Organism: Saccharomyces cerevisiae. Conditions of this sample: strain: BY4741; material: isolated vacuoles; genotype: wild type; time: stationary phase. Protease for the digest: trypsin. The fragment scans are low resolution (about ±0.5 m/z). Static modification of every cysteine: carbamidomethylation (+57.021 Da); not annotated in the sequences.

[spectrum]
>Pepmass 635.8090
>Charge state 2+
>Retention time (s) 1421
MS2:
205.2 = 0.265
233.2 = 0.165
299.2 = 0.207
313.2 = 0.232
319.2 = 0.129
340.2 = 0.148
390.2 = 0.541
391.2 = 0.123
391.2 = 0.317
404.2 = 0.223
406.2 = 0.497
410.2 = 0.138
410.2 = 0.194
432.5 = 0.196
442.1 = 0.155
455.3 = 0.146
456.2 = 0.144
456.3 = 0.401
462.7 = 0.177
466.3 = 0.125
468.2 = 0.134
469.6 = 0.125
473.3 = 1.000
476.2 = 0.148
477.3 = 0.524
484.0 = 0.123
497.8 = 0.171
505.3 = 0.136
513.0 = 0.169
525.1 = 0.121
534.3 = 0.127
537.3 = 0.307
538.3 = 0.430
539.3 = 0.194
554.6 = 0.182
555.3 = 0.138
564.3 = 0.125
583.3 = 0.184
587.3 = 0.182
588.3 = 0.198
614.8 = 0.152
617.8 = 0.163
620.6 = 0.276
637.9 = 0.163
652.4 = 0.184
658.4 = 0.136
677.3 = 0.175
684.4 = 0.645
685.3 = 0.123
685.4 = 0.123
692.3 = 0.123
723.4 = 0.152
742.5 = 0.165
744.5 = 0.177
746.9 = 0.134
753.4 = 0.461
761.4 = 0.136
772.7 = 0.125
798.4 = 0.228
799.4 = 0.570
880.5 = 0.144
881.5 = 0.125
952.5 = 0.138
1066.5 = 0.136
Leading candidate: FIEFFNPGNVS (secure, 99%)
Modified residues: none; Formula: C61H83N13O17; Cleavages seen: 6 of 10; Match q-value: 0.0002; Observed mass: 1269.603 Da
Labelled peaks: y2 at 205.2 | y3 at 319.2 | y5 at 473.3 | y6 at 587.3 | y8 at 881.5 | b3 at 390.2 | b4 at 537.3 | b5 at 684.4 | b6 at 798.4 | b8 at 952.5 | b9 at 1066.5 | y5-H2O at 455.3 | y5-NH3 at 456.3 | a2 at 233.2 | b3 13C at 391.2 | b5 13C at 685.3